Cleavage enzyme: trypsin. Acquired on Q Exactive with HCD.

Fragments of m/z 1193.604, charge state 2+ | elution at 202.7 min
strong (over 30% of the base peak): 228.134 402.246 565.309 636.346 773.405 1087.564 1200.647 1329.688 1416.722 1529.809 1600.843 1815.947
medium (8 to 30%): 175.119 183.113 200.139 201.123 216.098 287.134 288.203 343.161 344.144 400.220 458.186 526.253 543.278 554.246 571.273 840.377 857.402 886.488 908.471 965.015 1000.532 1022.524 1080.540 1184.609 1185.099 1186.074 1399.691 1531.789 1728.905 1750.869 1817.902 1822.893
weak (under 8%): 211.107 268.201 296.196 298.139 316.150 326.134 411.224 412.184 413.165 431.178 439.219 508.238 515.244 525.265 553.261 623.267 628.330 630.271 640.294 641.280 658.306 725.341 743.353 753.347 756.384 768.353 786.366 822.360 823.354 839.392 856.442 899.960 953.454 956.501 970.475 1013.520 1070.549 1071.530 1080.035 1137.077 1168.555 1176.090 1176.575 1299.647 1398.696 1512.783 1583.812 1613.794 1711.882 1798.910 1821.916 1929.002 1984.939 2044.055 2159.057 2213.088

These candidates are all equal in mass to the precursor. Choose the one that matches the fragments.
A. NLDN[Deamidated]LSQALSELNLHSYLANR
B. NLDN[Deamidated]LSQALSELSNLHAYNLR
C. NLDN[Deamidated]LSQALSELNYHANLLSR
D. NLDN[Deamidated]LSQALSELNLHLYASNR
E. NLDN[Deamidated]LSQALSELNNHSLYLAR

NLDN[Deamidated]LSQALSELSNLHAYNLR, option B. Matching the b and y ions to the spectrum gives 27 for A, 36 for B, 25 for C, 25 for D and 25 for E.

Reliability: 99%
Labelled peaks: 175.119 -> y1, 183.113 -> LS-H2O internal, 200.139 -> a2, 201.123 -> LS internal, 211.107 -> b2-NH3, 216.098 -> SQ internal, 228.134 -> b2, 287.134 -> SQA internal, 288.203 -> y2, 298.139 -> N[Deamidated]LS-H2O internal, 316.150 -> N[Deamidated]LS internal, 326.134 -> b3-NH3, 343.161 -> b3, 344.144 -> LDN[Deamidated] internal, 400.220 -> LSQA internal, 402.246 -> y3, 431.178 -> DN[Deamidated]LS internal, 458.186 -> b4, 543.278 -> a5, 553.261 -> b5-H2O, 554.246 -> b5-NH3, 565.309 -> y4, 571.273 -> b5, 636.346 -> y5, 640.294 -> b6-H2O, 641.280 -> b6-NH3, 658.306 -> b6, 756.384 -> y6-NH3, 768.353 -> b7-H2O, 773.405 -> y6, 786.366 -> b7, 839.392 -> b8-H2O, 840.377 -> b8-NH3, 856.442 -> y15-NH3++, 857.402 -> b8, 886.488 -> y7, 899.960 -> y16-NH3++, 908.471 -> y16++, 953.454 -> b9-NH3, 956.501 -> y17-NH3++, 965.015 -> y17++, 970.475 -> b9, 1000.532 -> y8, 1013.520 -> y18-H2O++, 1022.524 -> y18++, 1070.549 -> y9-NH3, 1071.530 -> y19-NH3++, 1080.035 -> y19++, 1080.540 -> y19++ 13C, 1087.564 -> y9, 1168.555 -> b11-H2O, 1184.609 -> parent-H2O++, 1185.099 -> parent-NH3++, 1200.647 -> y10, 1299.647 -> b12, 1329.688 -> y11, 1398.696 -> y12-H2O, 1399.691 -> y12-NH3, 1416.722 -> y12, 1512.783 -> y13-NH3, 1529.809 -> y13, 1583.812 -> y14-NH3, 1600.843 -> y14, 1613.794 -> b15, 1711.882 -> y15-NH3, 1728.905 -> y15, 1750.869 -> b16, 1798.910 -> y16-NH3, 1815.947 -> y16, 1821.916 -> b17, 1929.002 -> y17, 1984.939 -> b18, 2044.055 -> y18, 2159.057 -> y19